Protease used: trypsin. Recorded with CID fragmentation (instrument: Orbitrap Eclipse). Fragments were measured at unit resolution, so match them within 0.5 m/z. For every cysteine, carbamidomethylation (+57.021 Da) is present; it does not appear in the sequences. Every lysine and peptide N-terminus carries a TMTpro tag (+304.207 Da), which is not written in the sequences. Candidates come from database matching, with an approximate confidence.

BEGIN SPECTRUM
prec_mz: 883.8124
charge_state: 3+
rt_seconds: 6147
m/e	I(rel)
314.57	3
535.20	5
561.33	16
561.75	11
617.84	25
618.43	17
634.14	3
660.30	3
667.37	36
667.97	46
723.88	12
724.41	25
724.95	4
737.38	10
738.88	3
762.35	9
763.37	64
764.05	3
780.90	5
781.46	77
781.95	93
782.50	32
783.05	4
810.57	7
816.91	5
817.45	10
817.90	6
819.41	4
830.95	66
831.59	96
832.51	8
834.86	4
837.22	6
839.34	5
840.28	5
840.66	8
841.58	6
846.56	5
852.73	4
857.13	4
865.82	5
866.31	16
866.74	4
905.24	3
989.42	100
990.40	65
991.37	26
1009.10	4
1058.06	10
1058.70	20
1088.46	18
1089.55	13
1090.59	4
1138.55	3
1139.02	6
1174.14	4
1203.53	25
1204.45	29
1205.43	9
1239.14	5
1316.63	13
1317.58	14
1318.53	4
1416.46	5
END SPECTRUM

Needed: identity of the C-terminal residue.
That is arginine (R).

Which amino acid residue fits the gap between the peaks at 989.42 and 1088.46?
Taking the difference yields 99.04, in agreement with valine (V), residue mass 99.07.

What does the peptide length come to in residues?
21 residues long.

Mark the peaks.
y8 989.42 | b12^2 781.95 | b13^2 830.95 | y8 13C 990.40 | y6 763.37 | b10^2 667.37 | b9^2 617.84 | y10 1203.53 | b11^2 724.41 | y9 1088.46 | b8^2 561.33 | y9 13C 1089.55 | y11 1316.63 | b17^2 1058.06 | y4 535.20 | y15^2 857.13 | b3^2 314.57 | y5 634.14

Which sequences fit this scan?
AHDVLPIAIVLDVPEEVCAER
Confidence: confident, 99%

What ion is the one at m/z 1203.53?
m/z 1203.53 represents y10, namely the last 10 residues (DVPEEVCAER), charge 1+.